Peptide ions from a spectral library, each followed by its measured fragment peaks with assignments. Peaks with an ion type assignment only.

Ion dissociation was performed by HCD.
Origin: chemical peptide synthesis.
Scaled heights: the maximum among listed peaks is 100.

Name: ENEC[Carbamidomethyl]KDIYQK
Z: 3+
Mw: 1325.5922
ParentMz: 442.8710
mz_array: [129.102, 130.086, 136.076, 147.113, 219.621, 226.082, 257.161, 258.145, 275.171, 292.129, 355.124, 397.724, 438.234, 477.739, 533.255, 542.260, 551.320, 599.281, 666.345, 758.277, 871.359]
intensity_array: [40, 8, 24, 21, 9, 25, 9, 20, 16, 16, 12, 24, 100, 46, 56, 21, 21, 18, 23, 48, 11]
assignment: ["y1-18", "y1-17", "imm Y", "y1", "y3(2+)", "b2-18", "y2-18", "y2-17", "y2", "internal-YQ", "b3-18", "y6(2+)", "y3", "y7(2+)", "y8-18(2+)", "y8(2+)", "y4", "y9(2+)", "y5", "b6-18", "b7-18"]
Estimated confidence: 99%

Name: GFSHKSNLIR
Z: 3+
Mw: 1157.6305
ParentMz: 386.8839
mz_array: [120.081, 175.119, 177.102, 205.097, 225.098, 288.202, 318.854, 365.734, 367.877, 380.885, 381.215, 401.287, 434.261, 468.768, 469.264, 477.778, 515.333, 602.362, 730.458]
intensity_array: [15, 6, 48, 12, 9, 10, 11, 6, 16, 32, 35, 6, 23, 5, 8, 100, 4, 8, 9]
assignment: ["imm F", "y1", "a2", "b2", "internal-SH", "y2", "y8(3+)", "y6(2+)", "y9(3+)", "parent-18(3+)", "parent-18(3+) isotope", "y3", "y7(2+)", "y8-18(2+)", "y8-17(2+)", "y8(2+)", "y4", "y5", "y6"]
Estimated confidence: 99%

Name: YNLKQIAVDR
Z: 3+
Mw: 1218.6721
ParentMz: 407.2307
mz_array: [136.076, 175.119, 195.111, 230.629, 242.186, 250.119, 261.087, 278.113, 290.146, 324.179, 380.722, 389.214, 391.196, 401.556, 415.248, 416.241, 460.251, 463.279, 471.790, 502.267, 519.293, 520.299, 528.812, 573.335, 629.341, 630.325, 647.351, 701.397, 743.407, 760.436]
intensity_array: [62, 19, 6, 7, 6, 5, 7, 24, 21, 6, 6, 100, 7, 18, 17, 7, 91, 7, 43, 5, 10, 18, 63, 19, 4, 9, 34, 14, 4, 13]
assignment: ["imm Y", "y1", "y3(2+)", "y4(2+)", "internal-LK", "a2", "b2-17", "b2", "y2", "b5(2+)", "b6(2+)", "y3", "b3", "parent-17(3+)", "y7(2+)", "b7(2+)", "y4", "y8-17(2+)", "y8(2+)", "b4-17", "b4", "y9-17(2+)", "y9(2+)", "y5", "b5-18", "b5-17", "b5", "y6", "b6-17", "b6"]
Estimated confidence: 99%

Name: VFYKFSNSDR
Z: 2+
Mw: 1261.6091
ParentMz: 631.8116
mz_array: [120.080, 136.075, 175.119, 219.149, 247.144, 292.165, 410.209, 427.212, 491.218, 508.743, 538.305, 578.252, 582.278, 622.808, 623.308, 667.355, 725.321, 853.418, 1016.480, 1088.503]
intensity_array: [5, 6, 19, 25, 37, 29, 17, 18, 6, 100, 15, 34, 37, 47, 55, 6, 80, 33, 32, 11]
assignment: ["imm F", "imm Y", "y1", "a2", "b2", "internal-YK", "b3", "y7(2+)", "y4", "y8(2+)", "b4", "y5", "y9(2+)", "parent-18(2+)", "parent-18(2+) isotope", "b5-18", "y6", "y7", "y8", "b9"]
Estimated confidence: 99%

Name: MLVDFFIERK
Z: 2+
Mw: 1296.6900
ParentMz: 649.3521
mz_array: [147.113, 217.137, 245.132, 303.214, 344.199, 390.202, 432.253, 459.228, 477.754, 527.289, 545.341, 576.299, 583.829, 606.288, 692.408, 839.474, 954.508, 1053.573, 1151.572]
intensity_array: [33, 61, 100, 35, 27, 34, 16, 47, 13, 91, 20, 17, 31, 12, 43, 58, 67, 69, 16]
assignment: ["y1", "a2", "b2", "y2", "b3", "internal-FIE", "y3", "b4", "y7(2+)", "y8(2+)", "y4", "b9(2+)", "y9(2+)", "b5", "y5", "y6", "y7", "y8", "b9"]
Estimated confidence: 99%